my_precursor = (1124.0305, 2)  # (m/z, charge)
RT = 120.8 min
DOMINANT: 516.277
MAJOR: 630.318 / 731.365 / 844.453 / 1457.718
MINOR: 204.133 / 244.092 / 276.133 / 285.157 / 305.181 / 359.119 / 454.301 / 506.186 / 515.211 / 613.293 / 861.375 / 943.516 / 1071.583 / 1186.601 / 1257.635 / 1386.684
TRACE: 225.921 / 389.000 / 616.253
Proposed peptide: GVQDDFQAEADQVLTNPNTGK
Match probability: 0.99
PTMs: none | Chemical formula: C94H147N27O37 | Calculated monoisotopic mass: 2246.0451 Da | Error: +0.6 ppm | Bonds covered: 14 of 20 | Source protein: Low-affinity glucose transporter HXT3 (HXT3, P32466) | Residues: 36-56 | Organism: Saccharomyces cerevisiae | Neutral mass: 2246.046 Da | Residues the ladder does not order: G1-Q3, F6-Q7, P17-N18, G20-K21
Annotated peaks:
516.277: y5
844.453: y8
630.318: y6
1457.718: y14
731.365: y7
1386.684: y13
515.211: b5
305.181: y3
1257.635: y12
1186.601: y11
861.375: b8
943.516: y9
359.119: int. QDD
204.133: y2
244.092: int. QD
285.157: b3
1071.583: y10
613.293: y6-NH3
276.133: int. FQ
506.186: int. QDDF

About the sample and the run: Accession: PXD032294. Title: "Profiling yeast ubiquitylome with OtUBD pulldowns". Sample organism: Saccharomyces cerevisiae. The peptides come from proteins digested with trypsin. Spectra were acquired on Q Exactive.